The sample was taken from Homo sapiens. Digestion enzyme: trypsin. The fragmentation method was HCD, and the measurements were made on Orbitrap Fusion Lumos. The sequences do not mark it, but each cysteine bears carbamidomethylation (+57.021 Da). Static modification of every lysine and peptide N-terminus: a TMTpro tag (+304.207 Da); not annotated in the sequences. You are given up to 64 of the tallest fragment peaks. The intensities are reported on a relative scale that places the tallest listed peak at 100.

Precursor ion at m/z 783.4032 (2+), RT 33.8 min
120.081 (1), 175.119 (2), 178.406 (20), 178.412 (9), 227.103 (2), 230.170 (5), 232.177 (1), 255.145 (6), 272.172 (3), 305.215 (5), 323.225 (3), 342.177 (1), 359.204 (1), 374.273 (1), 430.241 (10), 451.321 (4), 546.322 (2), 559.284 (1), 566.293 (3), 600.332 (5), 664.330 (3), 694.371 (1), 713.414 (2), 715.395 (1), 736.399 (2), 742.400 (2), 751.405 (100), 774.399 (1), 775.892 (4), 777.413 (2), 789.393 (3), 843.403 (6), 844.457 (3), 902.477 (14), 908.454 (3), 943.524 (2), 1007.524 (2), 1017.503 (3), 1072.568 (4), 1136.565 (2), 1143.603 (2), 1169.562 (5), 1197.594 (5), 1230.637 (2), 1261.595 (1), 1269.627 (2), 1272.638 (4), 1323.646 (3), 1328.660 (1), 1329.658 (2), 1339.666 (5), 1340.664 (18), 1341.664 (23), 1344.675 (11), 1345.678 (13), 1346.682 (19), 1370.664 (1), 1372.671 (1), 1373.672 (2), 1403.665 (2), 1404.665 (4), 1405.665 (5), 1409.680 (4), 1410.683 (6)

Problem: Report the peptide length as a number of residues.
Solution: 11 residues.

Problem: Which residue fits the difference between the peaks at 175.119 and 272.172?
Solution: The difference is 97.053, which corresponds to proline (P), residue mass 97.053.

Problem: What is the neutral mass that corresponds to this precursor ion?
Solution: (m/z − 1.00728) × 2 = 1564.792 Da.

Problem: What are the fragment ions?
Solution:
175.119,y1
255.145,y2-17
272.172,y2
305.215,cleaved tag
342.177,y3-17
359.204,y3
374.273,a1
430.241,y4
559.284,y5
600.332,b3-64
664.330,b3
713.414,b4-64
751.405,p-64^2+
774.399,p-18^2+
777.413,b4
789.393,y7
844.457,b5-64
902.477,y8
908.454,b5
943.524,b6-64
1007.524,b6
1017.503,y9
1072.568,b7-64
1136.565,b7
1143.603,b8-64
1230.637,b9-64
1373.672,b10-18

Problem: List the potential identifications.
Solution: PM[+15.9949]DLMVEASPR (confident, 98%)

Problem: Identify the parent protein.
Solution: Serine/threonine-protein phosphatase 2A 55 kDa regulatory subunit B alpha isoform (PPP2R2A, P63151), residues 159 to 169; the same sequence is also encoded elsewhere (other genes: 1).

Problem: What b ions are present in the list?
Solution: b3, b4, b5, b6 and b7.

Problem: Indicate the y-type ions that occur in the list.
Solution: y1, y2, y3, y4, y5, y7, y8 and y9.

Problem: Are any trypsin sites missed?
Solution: No site was missed.